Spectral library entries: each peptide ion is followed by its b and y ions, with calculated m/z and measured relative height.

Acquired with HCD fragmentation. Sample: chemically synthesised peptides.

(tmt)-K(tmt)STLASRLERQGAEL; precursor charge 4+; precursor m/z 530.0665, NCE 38
(132.102,1.00)(y1) (294.218,0.67)(b1++) (388.258,0.67)(b3++) (401.592,1.00)(b7+++) (444.800,0.67)(b4++)
(480.318,1.00)(b5++) (482.301,0.67)(b9+++) (523.834,0.33)(b6++) (534.335,0.67)(b10+++) (673.363,0.33)(y6)
(765.915,0.33)(y14++) (802.405,0.33)(y7) (915.489,0.33)(y8)

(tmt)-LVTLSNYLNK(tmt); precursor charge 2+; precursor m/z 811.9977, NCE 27
(343.254,1.00)(b1) (442.323,1.00)(b2) (490.319,0.50)(y2) (656.454,0.50)(b4) (967.541,0.50)(y6)
(1181.673,0.50)(y8)

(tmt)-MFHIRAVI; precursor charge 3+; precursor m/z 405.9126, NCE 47
(132.102,0.09)(y1) (231.170,0.09)(y2) (323.173,0.11)(b3++) (361.211,1.00)(b1) (457.765,0.05)(b5++)
(458.309,0.20)(y4) (508.279,0.55)(b2) (571.393,0.09)(y5) (645.338,0.17)(b3) (708.452,0.02)(y6)
(758.422,0.02)(b4)

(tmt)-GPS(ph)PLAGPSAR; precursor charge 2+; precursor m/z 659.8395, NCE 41
(175.119,0.89)(y1) (246.156,0.12)(y2) (287.192,1.00)(b1) (333.188,0.03)(y3) (384.244,0.12)(b2)
(384.722,0.03)(y8++) (430.241,0.14)(y4) (487.262,0.31)(y5) (551.243,0.06)(b3) (558.299,0.28)(y6)
(671.383,0.06)(y7) (761.380,0.04)(b5) (768.436,0.75)(y8)

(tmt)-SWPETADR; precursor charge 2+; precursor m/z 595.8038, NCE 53
(175.119,1.00)(y1) (290.146,0.06)(y2) (317.202,0.78)(b1) (361.183,0.06)(y3) (462.231,0.11)(y4)
(503.282,0.34)(b2) (591.273,0.01)(y5) (688.326,0.05)(y6) (729.377,0.05)(b4)

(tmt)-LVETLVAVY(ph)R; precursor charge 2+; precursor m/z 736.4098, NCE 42
(175.119,0.83)(y1) (343.254,1.00)(b1) (418.149,0.19)(y2) (442.323,0.33)(b2) (517.217,0.10)(y3)
(571.365,0.37)(b3) (588.254,0.35)(y4) (672.413,0.60)(b4) (687.323,0.22)(y5) (785.497,0.63)(b5)
(800.407,0.14)(y6) (884.565,0.29)(b6) (901.454,0.32)(y7) (955.603,0.27)(b7) (1030.497,0.10)(y8)
(1129.565,0.27)(y9) (1297.701,0.08)(b9)

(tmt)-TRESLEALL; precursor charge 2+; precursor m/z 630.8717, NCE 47
(132.102,0.15)(y1) (245.186,0.08)(y2) (331.218,0.04)(b1) (352.200,0.24)(b4++) (408.742,0.10)(b5++)
(473.264,1.00)(b6++) (487.319,0.06)(b2) (508.782,0.14)(b7++) (616.362,0.04)(b3) (703.394,0.06)(b4)
(816.478,0.12)(b5) (945.520,0.47)(b6) (1016.557,0.05)(b7)

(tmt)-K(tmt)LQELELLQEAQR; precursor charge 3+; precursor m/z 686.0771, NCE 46
(175.119,0.48)(y1) (294.218,0.23)(b1++) (303.178,0.07)(y2) (350.760,0.15)(b2++) (374.215,0.30)(y3)
(414.789,0.38)(b3++) (479.310,0.78)(b4++) (503.257,0.10)(y4) (535.852,0.39)(b5++) (587.428,0.15)(b1)
(600.374,1.00)(b6++) (631.316,0.13)(y5) (656.916,0.22)(b7++) (700.512,0.05)(b2) (713.458,0.03)(b8++)
(744.400,0.15)(y6) (828.571,0.06)(b3) (857.484,0.16)(y7) (957.613,0.09)(b4) (986.527,0.09)(y8)
(1070.697,0.04)(b5) (1099.611,0.08)(y9) (1199.740,0.06)(b6) (1228.653,0.04)(y10) (1312.824,0.01)(b7)
(1356.712,0.02)(y11) (1469.796,0.04)(y12)

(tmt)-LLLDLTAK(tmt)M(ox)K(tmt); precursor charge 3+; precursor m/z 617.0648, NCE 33
(343.254,0.31)(b1) (376.276,0.14)(y1) (440.788,0.08)(y3++) (456.338,0.25)(b2) (476.307,0.13)(y4++)
(523.311,0.07)(y2) (526.831,0.08)(y5++) (569.422,0.13)(b3) (583.373,1.00)(y6++) (640.886,0.20)(y7++)
(663.942,0.23)(b8++) (684.449,0.87)(b4) (697.428,0.20)(y8++) (737.459,0.07)(b9++) (753.970,0.40)(y9++)
(797.533,0.08)(b5) (898.581,0.09)(b6)